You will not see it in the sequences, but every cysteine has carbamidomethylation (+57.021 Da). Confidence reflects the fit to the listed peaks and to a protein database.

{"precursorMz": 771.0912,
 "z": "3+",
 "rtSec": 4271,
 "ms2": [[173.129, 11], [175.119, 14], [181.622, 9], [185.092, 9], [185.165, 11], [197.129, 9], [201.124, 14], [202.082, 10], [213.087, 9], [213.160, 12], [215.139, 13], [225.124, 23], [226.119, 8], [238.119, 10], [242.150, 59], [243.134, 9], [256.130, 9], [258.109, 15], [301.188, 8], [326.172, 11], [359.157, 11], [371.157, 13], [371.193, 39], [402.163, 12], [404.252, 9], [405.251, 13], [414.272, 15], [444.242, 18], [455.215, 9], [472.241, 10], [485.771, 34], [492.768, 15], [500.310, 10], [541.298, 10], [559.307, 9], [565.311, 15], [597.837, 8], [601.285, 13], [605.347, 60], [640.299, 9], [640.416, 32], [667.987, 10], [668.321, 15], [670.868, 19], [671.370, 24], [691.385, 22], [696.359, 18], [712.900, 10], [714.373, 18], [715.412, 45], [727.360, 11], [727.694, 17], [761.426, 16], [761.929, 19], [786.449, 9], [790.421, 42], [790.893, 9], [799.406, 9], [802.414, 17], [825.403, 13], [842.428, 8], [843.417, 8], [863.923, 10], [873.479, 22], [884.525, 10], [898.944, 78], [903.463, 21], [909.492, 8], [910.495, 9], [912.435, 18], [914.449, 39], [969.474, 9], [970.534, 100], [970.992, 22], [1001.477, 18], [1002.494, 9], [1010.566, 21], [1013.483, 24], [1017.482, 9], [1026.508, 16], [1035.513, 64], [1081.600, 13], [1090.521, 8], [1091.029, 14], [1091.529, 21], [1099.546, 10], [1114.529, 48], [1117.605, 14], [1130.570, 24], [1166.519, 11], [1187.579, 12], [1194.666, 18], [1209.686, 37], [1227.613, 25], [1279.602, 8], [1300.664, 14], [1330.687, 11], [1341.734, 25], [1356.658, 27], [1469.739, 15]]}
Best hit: LSHVQPQPPPLFPSAPATLASR, probability 99%
Modified residues: none
Share of listed intensity explained: 28%
Backbone bonds with an ion: 12 of 21
Protein's organism: Cricetulus griseus
Measured neutral mass: 2310.252 Da
Residues the ladder does not order: L1-S2, H3-Q5, P6-Q7, P16-S21
What each peak is:
  173.129 a2
  175.119 y1
  201.124 b2
  238.119 internal PSA-H2O
  256.130 internal PSA
  405.251 internal PPPL
  444.242 b8^2+
  485.771 y10^2+
  492.768 b9^2+
  541.298 b10^2+
  559.307 y11^2+
  565.311 b5
  597.837 b11^2+
  671.370 b12^2+
  712.900 y14^2+
  715.412 y7
  761.426 y15^2+
  761.929 y15^2+ 13C
  786.449 y8
  790.421 b7
  873.479 y9
  970.534 y10
  1117.605 y11
  1194.666 b11
  1341.734 b12
Likely co-fragmented peptide: IQEITEQLEITTSEYEKEK, charge 3, m/z 771.06; its peaks: b2 242.150, b3 371.193, y3 404.252, y5 696.359, b6 714.373, y6 825.403, b7 842.428, y7 912.435, y8 1013.483, y9 1114.529, y10 1227.613, y11 1356.658, y12 1469.739

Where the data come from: Sample organism: Cricetulus griseus. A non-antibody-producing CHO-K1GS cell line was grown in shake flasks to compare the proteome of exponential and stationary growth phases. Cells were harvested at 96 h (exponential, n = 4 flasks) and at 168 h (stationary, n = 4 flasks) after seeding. Conditions of this sample: strain: CHO-K1GS (non-antibody producing); material: cell pellet; medium: CD FortiCHO with 4 mM L-glutamine; treatment: cycloheximide before harvest; dose: 100 µg/ml for 5 min; time: 96 h (exponential phase). Proteolysis: trypsin. Instrument = Orbitrap Eclipse; fragmentation = HCD.